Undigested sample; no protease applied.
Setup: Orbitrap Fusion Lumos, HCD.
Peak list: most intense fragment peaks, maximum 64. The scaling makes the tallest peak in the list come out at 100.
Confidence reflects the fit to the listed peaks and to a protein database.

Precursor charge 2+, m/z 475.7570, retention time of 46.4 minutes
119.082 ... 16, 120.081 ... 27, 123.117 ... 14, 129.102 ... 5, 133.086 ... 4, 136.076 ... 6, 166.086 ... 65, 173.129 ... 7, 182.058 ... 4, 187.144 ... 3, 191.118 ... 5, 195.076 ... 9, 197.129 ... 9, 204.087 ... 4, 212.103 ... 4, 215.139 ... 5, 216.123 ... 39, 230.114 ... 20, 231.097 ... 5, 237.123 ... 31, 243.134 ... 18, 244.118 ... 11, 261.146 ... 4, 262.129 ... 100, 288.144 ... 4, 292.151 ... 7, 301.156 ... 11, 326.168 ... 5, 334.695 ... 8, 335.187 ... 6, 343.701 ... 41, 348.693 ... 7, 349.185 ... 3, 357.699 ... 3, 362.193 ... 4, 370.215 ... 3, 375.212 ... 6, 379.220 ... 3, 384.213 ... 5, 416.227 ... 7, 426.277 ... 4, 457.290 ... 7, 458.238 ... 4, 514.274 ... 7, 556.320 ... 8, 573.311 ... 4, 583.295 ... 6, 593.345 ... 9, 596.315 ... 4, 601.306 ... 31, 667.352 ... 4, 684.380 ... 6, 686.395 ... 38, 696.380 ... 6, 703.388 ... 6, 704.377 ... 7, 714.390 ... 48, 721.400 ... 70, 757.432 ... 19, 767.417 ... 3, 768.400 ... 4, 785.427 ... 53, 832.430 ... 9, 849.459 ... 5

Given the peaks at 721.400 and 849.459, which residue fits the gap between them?
A gap of 128.059 fits glutamine (Q), residue mass 128.059.

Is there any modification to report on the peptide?
No modification to report.

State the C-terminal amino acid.
Phenylalanine, F.

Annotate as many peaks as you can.
  721.40 y6
  166.09 y1
  785.43 b7
  714.39 b6
  686.40 a6
  237.12 y2
  601.31 b5
  120.08 F immonium
  230.11 b2
  757.43 a7
  301.16 b5^2+
  832.43 y7-17
  593.35 y5
  514.27 b4
  348.69 b6-18^2+
  292.15 b5-18^2+
  416.23 y7-18^2+
  704.38 y6-17
  583.30 b5-18
  703.39 y6-18
  696.38 b6-18
  849.46 y7
  384.21 b7-18^2+
  212.10 b2-18
  573.31 a5
  768.40 b7-17
  349.19 b6-17^2+
  767.42 b7-18
  357.70 b6^2+

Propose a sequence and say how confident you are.
TQQRSIAF
Confidence: firm

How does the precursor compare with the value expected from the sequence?
Theoretical m/z = 475.7563, thus error = +1.4 ppm.